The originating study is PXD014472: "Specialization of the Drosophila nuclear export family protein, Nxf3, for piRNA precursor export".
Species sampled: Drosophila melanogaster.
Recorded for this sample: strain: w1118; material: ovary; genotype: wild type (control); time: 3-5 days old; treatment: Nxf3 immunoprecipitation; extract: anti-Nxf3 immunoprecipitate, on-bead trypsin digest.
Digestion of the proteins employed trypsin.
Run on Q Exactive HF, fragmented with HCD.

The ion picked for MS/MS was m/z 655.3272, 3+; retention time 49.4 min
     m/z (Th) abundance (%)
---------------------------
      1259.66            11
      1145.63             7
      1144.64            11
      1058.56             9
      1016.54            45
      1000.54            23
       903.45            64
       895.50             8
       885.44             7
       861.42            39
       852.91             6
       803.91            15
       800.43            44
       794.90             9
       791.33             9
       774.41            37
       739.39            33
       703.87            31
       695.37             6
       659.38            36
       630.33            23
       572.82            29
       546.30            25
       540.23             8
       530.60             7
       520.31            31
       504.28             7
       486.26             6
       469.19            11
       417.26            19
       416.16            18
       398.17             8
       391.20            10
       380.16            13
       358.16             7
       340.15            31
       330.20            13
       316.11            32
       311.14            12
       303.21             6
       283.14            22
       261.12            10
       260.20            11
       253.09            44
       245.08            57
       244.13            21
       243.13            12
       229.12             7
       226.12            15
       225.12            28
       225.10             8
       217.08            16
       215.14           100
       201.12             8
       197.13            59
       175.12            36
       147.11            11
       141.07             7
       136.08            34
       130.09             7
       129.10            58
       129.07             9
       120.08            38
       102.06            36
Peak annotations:
102.06 a1
120.08 immonium F
175.12 y1
201.12 int(LD-CO)
215.14 a2
217.08 int(DE-CO)
225.12 b2-H2O
229.12 int(LD)
243.13 b2
244.13 int(DK)
245.08 int(DE)
303.21 y2
316.11 int(DEA)
330.20 y5²⁺
340.15 b3-H2O
358.16 b3
391.20 int(FDK)
417.26 y3
469.19 b4-H2O
504.28 int(FDKI)
540.23 b5-H2O
546.30 y4
572.82 y9²⁺
630.33 y10²⁺
659.38 y5
703.87 y11²⁺
739.39 y12²⁺
774.41 y6
794.90 y13-H2O²⁺
803.91 y13²⁺
852.91 y14-NH3²⁺
861.42 y14²⁺
885.44 y7-H2O
903.45 y7
1016.54 y8
1144.64 y9
1259.66 y10
Suggested sequence: ELDEAFDKIEDLENKR
Certainty: 0.99
Molecular formula: C84H134N22O32
Mass error: +3.2 ppm
Share of listed intensity explained: 65%
Cleavages seen: 14 of 15
Taxon: Drosophila melanogaster